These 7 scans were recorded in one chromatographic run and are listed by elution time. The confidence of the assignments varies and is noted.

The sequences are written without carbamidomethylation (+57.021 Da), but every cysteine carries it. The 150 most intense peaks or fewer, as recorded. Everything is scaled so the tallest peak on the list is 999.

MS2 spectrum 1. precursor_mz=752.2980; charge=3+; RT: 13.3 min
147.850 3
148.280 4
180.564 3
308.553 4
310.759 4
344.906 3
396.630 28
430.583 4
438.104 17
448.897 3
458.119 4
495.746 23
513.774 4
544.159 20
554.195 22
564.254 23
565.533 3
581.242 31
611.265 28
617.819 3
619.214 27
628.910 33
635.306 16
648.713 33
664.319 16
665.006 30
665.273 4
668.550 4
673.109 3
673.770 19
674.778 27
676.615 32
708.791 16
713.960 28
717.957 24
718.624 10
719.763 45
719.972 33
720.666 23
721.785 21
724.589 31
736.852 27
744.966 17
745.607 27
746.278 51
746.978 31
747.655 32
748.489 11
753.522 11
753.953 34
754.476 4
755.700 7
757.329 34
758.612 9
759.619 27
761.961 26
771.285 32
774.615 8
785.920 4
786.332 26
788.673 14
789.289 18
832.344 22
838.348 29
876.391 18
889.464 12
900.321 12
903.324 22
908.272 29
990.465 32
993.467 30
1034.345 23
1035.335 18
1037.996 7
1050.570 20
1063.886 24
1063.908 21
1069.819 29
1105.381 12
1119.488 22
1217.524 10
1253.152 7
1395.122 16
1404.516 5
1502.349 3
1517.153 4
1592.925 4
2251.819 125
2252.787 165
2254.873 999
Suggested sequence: KENCMY[+79.9663]QACPTQDCNKK
Posterior probability: 90%
Fragment ions: 495.746 is y8++, 611.265 is y10++, 664.319 is y5+, 746.278 is prec-H2O+++, 876.391 is y7-NH3+, 990.465 is y8+, 1034.345 is b7+, 1063.886 is y16++, 1105.381 is b8+, 2254.873 is prec+

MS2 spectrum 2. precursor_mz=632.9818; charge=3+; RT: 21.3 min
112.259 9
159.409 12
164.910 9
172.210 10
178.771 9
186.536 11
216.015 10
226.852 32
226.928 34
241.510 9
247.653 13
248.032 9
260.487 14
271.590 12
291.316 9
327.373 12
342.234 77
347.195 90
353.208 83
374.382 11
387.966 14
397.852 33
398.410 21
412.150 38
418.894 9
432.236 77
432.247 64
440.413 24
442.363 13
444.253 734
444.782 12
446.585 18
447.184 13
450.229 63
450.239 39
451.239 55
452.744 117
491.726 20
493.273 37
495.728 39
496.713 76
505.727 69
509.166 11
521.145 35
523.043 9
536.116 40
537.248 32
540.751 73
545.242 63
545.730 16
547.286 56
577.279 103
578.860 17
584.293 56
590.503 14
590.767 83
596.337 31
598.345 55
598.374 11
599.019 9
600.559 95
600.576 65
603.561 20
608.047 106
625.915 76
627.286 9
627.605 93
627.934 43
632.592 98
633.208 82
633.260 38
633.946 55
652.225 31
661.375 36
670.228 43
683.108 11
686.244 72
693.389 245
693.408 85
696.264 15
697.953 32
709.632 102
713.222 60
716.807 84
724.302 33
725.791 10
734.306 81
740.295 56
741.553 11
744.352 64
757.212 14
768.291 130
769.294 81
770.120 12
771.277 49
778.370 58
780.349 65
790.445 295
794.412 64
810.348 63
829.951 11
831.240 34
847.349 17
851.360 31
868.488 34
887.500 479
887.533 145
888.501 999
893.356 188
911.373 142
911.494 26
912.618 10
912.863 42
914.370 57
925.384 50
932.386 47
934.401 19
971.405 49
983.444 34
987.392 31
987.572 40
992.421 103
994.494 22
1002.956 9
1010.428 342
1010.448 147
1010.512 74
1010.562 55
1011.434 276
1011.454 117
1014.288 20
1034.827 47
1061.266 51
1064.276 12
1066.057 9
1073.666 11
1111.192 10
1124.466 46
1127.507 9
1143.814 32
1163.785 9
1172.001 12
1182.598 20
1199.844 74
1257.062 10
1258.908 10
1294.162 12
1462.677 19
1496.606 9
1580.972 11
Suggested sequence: NKPGPY[+79.9663]SSVPPPSAPPPK
Posterior probability: 90%
Fragment ions: 347.195 is y7++, 444.253 is y9++, 447.184 is b8-H2O++, 496.713 is b9-H2O++, 505.727 is b9++, 545.242 is b10-H2O++, 545.730 is b10-NH3++, 547.286 is int(PPPSAP), 596.337 is y6+, 693.389 is y7+, 790.445 is y8+, 887.500 is y9+, 893.356 is b8-H2O+, 911.373 is b8+, 992.421 is b9-H2O+, 1010.428 is b9+

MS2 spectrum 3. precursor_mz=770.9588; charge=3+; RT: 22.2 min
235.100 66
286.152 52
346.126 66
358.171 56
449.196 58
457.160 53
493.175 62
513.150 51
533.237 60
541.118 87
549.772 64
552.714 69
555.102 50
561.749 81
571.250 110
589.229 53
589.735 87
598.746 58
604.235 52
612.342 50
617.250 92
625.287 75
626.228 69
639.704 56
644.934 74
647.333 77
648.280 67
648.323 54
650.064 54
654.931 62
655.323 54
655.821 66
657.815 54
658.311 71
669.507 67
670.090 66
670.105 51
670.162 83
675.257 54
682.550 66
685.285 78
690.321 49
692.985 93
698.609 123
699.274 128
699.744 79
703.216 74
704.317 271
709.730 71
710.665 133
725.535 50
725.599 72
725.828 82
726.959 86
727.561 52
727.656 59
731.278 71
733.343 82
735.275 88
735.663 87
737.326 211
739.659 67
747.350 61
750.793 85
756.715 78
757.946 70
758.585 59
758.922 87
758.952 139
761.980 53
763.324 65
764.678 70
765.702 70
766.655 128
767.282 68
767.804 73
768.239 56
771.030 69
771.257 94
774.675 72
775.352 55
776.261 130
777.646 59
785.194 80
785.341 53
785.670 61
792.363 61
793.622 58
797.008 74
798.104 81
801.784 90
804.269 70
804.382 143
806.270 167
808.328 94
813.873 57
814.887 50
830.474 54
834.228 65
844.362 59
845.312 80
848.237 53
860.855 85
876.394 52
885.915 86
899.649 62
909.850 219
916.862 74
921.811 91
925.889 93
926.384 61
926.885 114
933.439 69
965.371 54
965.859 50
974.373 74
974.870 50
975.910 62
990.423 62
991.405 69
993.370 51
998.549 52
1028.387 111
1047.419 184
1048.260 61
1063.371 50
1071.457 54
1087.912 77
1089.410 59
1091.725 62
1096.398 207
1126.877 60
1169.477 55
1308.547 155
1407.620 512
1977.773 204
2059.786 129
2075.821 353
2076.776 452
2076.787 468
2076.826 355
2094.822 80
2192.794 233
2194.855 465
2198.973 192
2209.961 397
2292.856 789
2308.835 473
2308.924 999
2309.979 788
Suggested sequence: ERDTS[+79.9663]PDKGELVS[+79.9663]DEEEDT
Posterior probability: 75%
Other candidates: ERDT[+79.9663]SPDKGELVS[+79.9663]DEEEDT, 15%
Fragment ions, taking the likeliest candidate: 286.152 is b2+, 346.126 is y3-H2O+, 493.175 is y4+, 571.250 is b5-H3PO4+, 589.229 is b10-H2O++, 589.735 is b10-NH3++, 655.323 is b12-H3PO4++, 655.821 is b12-H3PO4++ isotope, 704.317 is b12++, 806.270 is y7-H3PO4+, 845.312 is b14++, 860.855 is b15-H3PO4++, 909.850 is b15++, 965.371 is b16-H2O++, 965.859 is b16-NH3++, 974.373 is b16++, 974.870 is b16++ isotope, 991.405 is b8-H2O+, 1047.419 is b18-H3PO4++, 1087.912 is b18-NH3++, 1096.398 is b18++, 1308.547 is b11+, 1407.620 is b12+, 2059.786 is b17-NH3+, 2076.776 is b17+

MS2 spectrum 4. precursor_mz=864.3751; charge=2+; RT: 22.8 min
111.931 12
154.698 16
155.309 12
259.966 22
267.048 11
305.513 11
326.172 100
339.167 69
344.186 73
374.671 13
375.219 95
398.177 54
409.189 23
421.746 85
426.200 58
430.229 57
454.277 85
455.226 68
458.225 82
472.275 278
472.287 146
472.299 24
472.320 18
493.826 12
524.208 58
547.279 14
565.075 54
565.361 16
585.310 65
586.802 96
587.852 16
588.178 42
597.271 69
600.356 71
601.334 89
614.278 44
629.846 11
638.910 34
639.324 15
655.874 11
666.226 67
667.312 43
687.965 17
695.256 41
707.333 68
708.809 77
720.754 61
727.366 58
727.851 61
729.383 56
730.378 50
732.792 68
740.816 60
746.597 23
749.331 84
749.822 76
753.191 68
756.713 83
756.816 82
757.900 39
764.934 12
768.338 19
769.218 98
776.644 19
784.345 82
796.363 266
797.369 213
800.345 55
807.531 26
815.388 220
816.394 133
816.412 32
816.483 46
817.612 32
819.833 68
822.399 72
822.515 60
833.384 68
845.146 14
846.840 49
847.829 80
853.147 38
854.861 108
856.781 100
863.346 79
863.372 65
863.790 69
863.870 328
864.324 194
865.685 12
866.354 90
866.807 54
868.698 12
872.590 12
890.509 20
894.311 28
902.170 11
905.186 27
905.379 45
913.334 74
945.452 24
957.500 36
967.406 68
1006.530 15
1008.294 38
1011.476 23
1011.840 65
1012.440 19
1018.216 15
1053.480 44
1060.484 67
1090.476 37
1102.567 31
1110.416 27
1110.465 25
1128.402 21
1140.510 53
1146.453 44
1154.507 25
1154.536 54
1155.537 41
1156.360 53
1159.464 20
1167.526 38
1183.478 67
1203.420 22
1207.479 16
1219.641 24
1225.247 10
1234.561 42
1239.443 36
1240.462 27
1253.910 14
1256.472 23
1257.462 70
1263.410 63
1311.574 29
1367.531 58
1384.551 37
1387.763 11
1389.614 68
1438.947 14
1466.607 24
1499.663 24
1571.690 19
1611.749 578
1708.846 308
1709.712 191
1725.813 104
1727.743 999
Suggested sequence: TELNSS[+79.9663]AESEQPLDK
Posterior probability: 90%
Other candidates: TELNS[+79.9663]SAESEQPLDK, 10%
Fragment ions, taking the likeliest candidate: 326.172 is b3-H2O+, 344.186 is b3+, 375.219 is y3+, 430.229 is a4+, 458.225 is b4+, 472.275 is y4+, 614.278 is b6-H3PO4+, 729.383 is y6+, 740.816 is y13-NH3++, 749.331 is y13++, 815.388 is prec-H3PO4++, 816.412 is y7+, 894.311 is b8-H2O+, 945.452 is y8+, 1110.416 is b10-H2O+, 1128.402 is b10+, 1183.478 is y10+, 1239.443 is b11-NH3+, 1256.472 is b11+, 1367.531 is y12-NH3+, 1384.551 is y12+, 1466.607 is b13+, 1727.743 is prec+

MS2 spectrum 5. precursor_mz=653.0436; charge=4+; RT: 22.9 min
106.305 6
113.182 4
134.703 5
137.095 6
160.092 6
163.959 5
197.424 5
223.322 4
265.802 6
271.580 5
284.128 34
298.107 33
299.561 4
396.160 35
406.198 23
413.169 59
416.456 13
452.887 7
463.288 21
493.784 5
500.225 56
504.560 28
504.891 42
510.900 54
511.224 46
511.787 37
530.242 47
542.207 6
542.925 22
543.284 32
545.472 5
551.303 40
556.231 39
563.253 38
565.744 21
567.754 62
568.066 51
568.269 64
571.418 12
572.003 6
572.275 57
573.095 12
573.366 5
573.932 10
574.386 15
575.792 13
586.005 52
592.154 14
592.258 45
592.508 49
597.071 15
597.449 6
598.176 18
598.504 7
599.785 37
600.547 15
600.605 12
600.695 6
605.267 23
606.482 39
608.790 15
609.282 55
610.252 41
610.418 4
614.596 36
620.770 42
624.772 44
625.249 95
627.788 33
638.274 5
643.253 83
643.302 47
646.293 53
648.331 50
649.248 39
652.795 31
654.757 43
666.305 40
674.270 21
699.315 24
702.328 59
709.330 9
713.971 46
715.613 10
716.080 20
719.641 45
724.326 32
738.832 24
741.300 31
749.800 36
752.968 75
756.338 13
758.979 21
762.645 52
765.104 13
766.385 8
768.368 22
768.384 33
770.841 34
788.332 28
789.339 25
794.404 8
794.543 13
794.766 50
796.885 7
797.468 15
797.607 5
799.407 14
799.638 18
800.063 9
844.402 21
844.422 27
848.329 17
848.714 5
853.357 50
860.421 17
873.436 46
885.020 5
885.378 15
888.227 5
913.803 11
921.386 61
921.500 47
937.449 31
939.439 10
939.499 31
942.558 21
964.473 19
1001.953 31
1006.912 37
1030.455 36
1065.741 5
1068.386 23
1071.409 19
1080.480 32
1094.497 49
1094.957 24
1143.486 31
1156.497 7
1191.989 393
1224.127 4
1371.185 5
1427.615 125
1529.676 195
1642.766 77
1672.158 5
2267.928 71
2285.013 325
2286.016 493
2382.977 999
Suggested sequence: LLPEGEETLES[+79.9663]DDEKDEHTSKK
Posterior probability: 85%
Other candidates: LLPEGEET[+79.9663]LESDDEKDEHTSKK, 10%
Fragment ions, taking the likeliest candidate: 406.198 is y10+++, 413.169 is int(PEGE), 463.288 is y4+, 542.207 is int(PEGEE), 599.785 is y10-H2O++, 608.790 is y10++, 614.596 is y15+++, 624.772 is y21++++, 643.253 is int(PEGEET), 666.305 is y11++, 719.641 is y18+++, 741.300 is y12-NH3++, 749.800 is y12++, 762.645 is y19+++, 768.384 is b7+, 844.422 is y7+, 921.386 is y15++, 1094.497 is y19-H3PO4++, 1143.486 is y19++, 1191.989 is y20++, 1529.676 is y13-H3PO4+, 1642.766 is y14-H3PO4+, 2267.928 is y19-H2O+, 2285.013 is y20-H3PO4+, 2286.016 is y20-H3PO4+ isotope, 2382.977 is y20+

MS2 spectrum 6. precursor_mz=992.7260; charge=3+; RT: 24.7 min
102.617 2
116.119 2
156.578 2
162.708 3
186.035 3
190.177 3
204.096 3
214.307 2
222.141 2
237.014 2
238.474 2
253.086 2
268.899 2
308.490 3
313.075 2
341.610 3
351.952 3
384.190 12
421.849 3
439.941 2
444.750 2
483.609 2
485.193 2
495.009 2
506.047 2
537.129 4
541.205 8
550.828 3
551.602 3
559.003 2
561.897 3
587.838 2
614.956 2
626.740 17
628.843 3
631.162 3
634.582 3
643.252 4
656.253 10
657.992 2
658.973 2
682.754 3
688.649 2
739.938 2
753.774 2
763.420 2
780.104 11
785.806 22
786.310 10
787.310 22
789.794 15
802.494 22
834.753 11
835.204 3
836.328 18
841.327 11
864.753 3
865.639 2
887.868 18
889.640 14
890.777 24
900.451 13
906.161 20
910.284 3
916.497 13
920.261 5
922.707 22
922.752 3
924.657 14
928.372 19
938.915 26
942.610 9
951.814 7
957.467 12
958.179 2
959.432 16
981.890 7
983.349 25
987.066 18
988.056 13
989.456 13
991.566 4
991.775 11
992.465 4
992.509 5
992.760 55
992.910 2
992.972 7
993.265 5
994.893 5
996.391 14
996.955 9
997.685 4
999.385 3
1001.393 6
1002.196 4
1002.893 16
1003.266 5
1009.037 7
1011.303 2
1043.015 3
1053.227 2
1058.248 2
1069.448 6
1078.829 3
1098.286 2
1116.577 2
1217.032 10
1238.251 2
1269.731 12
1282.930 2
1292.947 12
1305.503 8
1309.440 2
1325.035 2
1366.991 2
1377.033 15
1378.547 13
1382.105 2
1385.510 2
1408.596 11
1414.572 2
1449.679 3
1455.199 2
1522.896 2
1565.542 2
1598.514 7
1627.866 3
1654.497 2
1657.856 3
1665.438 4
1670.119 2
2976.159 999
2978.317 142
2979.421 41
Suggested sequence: SHSDNDRPNCSWNTQYSSAY[+79.9663]YTSR
Posterior probability: 15%
Other candidates: SHSDNDRPNCSWNTQYSSAYY[+79.9663]TSR, 15%; SHSDNDRPNCSWNTQY[+79.9663]SSAYYTSR, 5%; SHSDNDRPNCSWNTQYSS[+79.9663]AYYTSR, 5%
Fragment ions, taking the likeliest candidate: 541.205 is b5+, 626.740 is b11-H2O++, 785.806 is b13++, 786.310 is b13++ isotope, 836.328 is b14++, 981.890 is b16++, 987.066 is prec-NH3+++, 996.391 is y8-H2O+, 1305.503 is y10+, 2976.159 is prec+

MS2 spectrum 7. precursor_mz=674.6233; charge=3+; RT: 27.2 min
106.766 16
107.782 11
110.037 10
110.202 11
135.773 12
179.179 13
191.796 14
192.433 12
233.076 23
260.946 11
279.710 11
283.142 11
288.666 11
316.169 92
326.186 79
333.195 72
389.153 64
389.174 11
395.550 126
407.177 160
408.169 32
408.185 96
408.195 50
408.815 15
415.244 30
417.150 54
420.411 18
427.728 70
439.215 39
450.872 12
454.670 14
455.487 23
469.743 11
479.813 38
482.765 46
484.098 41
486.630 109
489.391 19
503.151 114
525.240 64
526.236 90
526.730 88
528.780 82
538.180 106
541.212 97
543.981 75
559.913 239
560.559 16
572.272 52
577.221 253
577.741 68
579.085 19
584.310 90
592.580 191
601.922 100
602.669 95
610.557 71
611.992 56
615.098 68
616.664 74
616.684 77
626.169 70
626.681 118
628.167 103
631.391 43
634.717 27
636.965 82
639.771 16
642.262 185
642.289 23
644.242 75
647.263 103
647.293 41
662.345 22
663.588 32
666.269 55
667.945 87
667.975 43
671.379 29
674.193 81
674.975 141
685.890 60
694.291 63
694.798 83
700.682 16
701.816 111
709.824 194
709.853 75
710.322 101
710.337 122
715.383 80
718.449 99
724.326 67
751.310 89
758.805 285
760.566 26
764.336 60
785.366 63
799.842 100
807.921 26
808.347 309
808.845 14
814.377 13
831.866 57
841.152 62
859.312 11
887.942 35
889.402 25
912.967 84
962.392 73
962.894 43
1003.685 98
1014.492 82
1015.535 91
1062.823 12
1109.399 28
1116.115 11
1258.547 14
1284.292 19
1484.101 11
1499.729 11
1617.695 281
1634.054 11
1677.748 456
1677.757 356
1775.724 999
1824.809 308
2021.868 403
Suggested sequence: VFCVEEEDS[+79.9663]ESSLQKR
Posterior probability: 45%
Other candidates: VFCVEEEDSES[+79.9663]SLQKR, 45%
Fragment ions, taking the likeliest candidate: 389.153 is int(CVE), 407.177 is b3+, 408.185 is b3+ isotope, 592.580 is y14+++, 631.391 is y5+, 694.291 is y11++, 694.798 is y11++ isotope, 709.824 is y12-H3PO4++, 710.322 is y12-H3PO4++ isotope, 758.805 is y12++, 764.336 is b6+, 799.842 is y13-NH3++, 808.347 is y13++, 808.845 is y13++ isotope, 1258.547 is y10+, 1677.748 is y14-H3PO4+, 1775.724 is y14+, 1824.809 is y15-H3PO4+, 2021.868 is prec+

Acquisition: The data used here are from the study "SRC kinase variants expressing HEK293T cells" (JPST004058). The sample was prepared from Homo sapiens. Recorded for this sample: strain: HEK293T; material: cell lysate; extract: TiO2 phosphopeptide enrichment. Protease: trypsin.